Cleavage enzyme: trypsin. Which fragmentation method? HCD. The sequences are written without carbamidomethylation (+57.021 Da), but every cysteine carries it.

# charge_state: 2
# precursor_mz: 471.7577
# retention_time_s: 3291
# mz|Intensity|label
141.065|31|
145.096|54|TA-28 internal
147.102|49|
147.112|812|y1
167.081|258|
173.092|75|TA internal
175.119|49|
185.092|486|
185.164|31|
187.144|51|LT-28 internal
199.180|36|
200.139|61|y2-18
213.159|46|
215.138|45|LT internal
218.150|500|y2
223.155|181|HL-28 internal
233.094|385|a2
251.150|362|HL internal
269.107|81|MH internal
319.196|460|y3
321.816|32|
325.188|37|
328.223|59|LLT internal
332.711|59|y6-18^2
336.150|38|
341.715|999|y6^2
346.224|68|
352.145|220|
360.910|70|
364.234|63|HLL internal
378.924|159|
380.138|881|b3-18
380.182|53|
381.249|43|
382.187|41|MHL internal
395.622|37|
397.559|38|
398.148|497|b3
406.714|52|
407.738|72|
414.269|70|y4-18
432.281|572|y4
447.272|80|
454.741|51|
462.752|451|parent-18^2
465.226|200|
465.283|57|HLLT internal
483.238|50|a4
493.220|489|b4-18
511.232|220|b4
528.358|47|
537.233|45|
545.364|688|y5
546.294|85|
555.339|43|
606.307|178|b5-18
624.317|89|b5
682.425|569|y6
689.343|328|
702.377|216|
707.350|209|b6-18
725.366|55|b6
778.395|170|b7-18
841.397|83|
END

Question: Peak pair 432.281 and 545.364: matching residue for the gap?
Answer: Difference 113.083, in line with leucine or isoleucine (L/I) (residue mass 113.084).

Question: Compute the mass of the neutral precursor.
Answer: Taking the proton mass 1.00728 off the m/z and then multiplying by 2 gives 941.501 Da.

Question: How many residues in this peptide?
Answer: 8 residues in total.

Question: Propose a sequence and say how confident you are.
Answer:
1. EMHLLTAK: almost certain, 99%

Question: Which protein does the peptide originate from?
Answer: Ribosome-binding ATPase YchF (ychF, A0A1Z3N6N9, Bdellovibrio bacteriovorus), residues 194 to 201.

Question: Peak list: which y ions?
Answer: y1, y2, y3, y4, y5 and y6.